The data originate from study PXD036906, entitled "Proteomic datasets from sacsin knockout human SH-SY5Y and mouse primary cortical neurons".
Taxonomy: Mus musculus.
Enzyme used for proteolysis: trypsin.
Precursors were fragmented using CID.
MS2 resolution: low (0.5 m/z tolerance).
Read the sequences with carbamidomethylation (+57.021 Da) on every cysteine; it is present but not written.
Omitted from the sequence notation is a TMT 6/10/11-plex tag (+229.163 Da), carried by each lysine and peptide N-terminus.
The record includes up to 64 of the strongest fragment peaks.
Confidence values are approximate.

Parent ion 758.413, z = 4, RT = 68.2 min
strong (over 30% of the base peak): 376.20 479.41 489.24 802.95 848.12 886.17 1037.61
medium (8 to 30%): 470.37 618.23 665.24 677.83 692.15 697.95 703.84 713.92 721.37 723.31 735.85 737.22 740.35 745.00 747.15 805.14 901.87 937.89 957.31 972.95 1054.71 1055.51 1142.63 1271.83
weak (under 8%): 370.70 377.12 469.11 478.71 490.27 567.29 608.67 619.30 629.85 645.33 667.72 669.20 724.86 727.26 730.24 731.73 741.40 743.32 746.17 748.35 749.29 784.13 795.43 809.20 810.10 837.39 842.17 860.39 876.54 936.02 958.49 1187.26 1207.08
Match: AGLVVAPGHQGPQYPAGDEPLEEIK [0.99]
Molecular formula: C131[13C]8H218N32[15N]2O41 | Calculated mass: 3029.6228 Da | Backbone bonds with an ion: 14 of 24 | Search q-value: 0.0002 | Neutral mass: 3029.623 Da | Order not shown by the fragments: A1-V5, G8-Q13, G17-D18
Annotation: y1 +K 376.20; y2 +I 489.24; y3 +E 618.23; y5 +LE 860.39; y6 +P 957.31; y6++ 479.41; y9++ +GDE 629.85; y10++ +A 665.24; y11++ +P 713.92; y12++ +Y 795.43; b5 669.20; b6 +A 740.35; b7 +P 837.39; b13++ 721.37; b14++ +Y 802.95; b18++ 972.95; b19++ +E 1037.61; b21++ +PL 1142.63; b22++ +E 1207.08; y4-NH3 730.24; b23++ or y22-H2O++ 1271.83; y1 isotope 377.12; y2 isotope 490.27; y3 isotope 619.30; b6 isotope 741.40; y6 isotope 958.49